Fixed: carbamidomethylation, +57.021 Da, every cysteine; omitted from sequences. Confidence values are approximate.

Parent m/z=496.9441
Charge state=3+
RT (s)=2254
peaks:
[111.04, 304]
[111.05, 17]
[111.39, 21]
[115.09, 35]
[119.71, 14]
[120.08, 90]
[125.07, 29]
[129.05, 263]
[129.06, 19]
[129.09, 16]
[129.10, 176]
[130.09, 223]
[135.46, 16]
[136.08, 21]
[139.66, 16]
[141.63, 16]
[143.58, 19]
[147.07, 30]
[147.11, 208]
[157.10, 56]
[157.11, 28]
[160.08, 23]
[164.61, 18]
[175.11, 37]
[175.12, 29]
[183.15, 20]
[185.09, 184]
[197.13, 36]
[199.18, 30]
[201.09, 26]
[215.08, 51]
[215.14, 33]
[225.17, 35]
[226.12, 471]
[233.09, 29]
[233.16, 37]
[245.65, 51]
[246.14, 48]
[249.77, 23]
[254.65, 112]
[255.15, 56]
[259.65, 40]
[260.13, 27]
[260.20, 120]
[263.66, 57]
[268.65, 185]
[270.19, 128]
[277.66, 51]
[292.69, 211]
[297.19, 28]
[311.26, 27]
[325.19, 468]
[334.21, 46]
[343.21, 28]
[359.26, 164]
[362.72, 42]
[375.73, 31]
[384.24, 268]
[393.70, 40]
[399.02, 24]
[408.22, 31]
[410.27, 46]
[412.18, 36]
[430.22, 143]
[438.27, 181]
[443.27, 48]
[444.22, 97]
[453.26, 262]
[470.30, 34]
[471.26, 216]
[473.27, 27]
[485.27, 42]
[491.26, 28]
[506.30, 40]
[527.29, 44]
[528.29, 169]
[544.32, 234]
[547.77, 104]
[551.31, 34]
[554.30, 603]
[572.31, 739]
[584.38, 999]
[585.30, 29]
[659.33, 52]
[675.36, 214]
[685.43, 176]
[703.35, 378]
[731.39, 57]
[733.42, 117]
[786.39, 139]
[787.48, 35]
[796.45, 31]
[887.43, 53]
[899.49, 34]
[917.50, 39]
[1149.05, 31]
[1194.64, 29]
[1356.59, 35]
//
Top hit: RINSTMTTPQVLK, 99%
Chemical formula: C63H113N19O20S
Bond coverage: 10 of 12
From protein: Ras association domain-containing protein 2 (RASSF2, P50749)
Protein positions: 194-206
Organism: Homo sapiens
Neutral mass: 1487.810 Da
Residues whose order the peaks leave open: R1-I2, P9-Q10
Fragment matches: 584.38 is y5+ | 572.31 is b5+ | 554.30 is b5-H2O+ | 226.12 is int. PQ | 325.19 is int. PQV | 703.35 is b6+ | 384.24 is b3+ | 453.26 is b4-H2O+ | 544.32 is a5+ | 130.09 is y1-NH3+ | 471.26 is b4+ | 675.36 is a6+ | 292.69 is y5++ | 147.11 is y1+ | 438.27 is int. PQVL | 129.10 is y1-H2O+ | 685.43 is y6+ | 359.26 is y3+ | 786.39 is b7-H2O+ | 270.19 is b2+ | 260.20 is y2+ | 444.22 is b8-H2O++ | 887.43 is b8-H2O+ | 215.08 is int. TM-H2O | 277.66 is b5-H2O++ | 443.27 is a4+ | 334.21 is y6-H2O++ | 393.70 is b7-H2O++ | 917.50 is y8+ | 470.30 is y4-NH3+ | 899.49 is y8-H2O+ | 233.09 is int. TM | 343.21 is y6++

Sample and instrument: Species of origin: Homo sapiens. Fragmentation by HCD.